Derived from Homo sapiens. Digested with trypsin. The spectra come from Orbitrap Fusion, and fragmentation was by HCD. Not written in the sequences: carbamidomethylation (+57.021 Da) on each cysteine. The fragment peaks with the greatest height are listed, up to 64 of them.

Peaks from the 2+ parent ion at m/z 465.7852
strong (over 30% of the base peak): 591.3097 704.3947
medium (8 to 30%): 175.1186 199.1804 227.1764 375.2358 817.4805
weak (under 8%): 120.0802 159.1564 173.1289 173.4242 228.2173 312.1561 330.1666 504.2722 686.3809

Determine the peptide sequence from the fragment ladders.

The uncharged mass of the precursor at m/z 465.7852 (2+) is 929.556 Da.

Beginning at water plus a proton (19.018), read the y ions from the C-terminus:
y1 175.1186: +156.1008 = R
y3 375.2358: +200.1172 = a gap, perhaps L/I + S, or T + V
y4 504.2722: +129.0364 = E
y5 591.3097: +87.0375 = S
y6 704.3947: +113.0850 = L/I
y7 817.4805: +113.0858 = L/I
Last y ion to whole peptide (MH+): 113.08 = L/I

Together the steps give LLLSE<gap 200.1172>R, with each open stretch written as its mass. Mass does not tell L from I, so L stands for either.

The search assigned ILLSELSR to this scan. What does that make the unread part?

- LS: calculated 200.116, observed 200.1172
Calculated mass 929.555 Da; observed 929.556 Da.

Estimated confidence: 0.99
Peak annotations: 175.1186: y1, 199.1804: a2, 227.1764: b2, 312.1561: internal LSE-H2O, 330.1666: internal LSE, 375.2358: y3, 504.2722: y4, 591.3097: y5, 686.3809: y6-H2O, 704.3947: y6, 817.4805: y7